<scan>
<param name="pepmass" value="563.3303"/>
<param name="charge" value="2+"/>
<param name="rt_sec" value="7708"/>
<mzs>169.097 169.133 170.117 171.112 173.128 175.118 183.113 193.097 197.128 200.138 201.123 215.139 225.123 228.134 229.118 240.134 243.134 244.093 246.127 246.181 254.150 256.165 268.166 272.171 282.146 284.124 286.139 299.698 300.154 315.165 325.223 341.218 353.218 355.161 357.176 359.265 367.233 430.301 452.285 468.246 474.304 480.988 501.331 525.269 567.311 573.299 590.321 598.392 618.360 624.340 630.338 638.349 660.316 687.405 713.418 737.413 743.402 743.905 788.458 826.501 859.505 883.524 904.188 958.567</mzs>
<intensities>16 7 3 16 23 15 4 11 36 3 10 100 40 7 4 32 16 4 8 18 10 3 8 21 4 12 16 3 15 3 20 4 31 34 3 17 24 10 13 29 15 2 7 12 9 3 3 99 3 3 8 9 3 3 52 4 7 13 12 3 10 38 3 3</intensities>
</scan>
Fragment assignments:
246.181 y2
359.265 y3
430.301 y4
598.392 y6
299.698 y6++
713.418 y7
826.501 y8
883.524 y9
243.134 b2
300.154 b3
225.123 b2-H2O
282.146 b3-H2O
215.139 a2
169.097 PA internal
171.112 LG internal
201.123 ID-CO internal
229.118 ID internal
240.134 PAA internal
256.165 AAI internal
284.124 DPA internal
286.139 GID internal
353.218 PAAI internal
355.161 DPAA internal
452.285 PAAIV internal
Putative IDs:
* ELGIDPAAIVK (confidence 50%)
* ELGLDPAAIVK (confidence 50%)

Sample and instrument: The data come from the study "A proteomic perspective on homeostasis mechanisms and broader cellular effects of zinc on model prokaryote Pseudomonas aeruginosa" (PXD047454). This sample is of Pseudomonas aeruginosa PAO1 origin. Sample conditions: material: cells; medium: M9 minimal medium; time: 16 h (mid-log phase). The protease here was trypsin. Spectra from Q Exactive.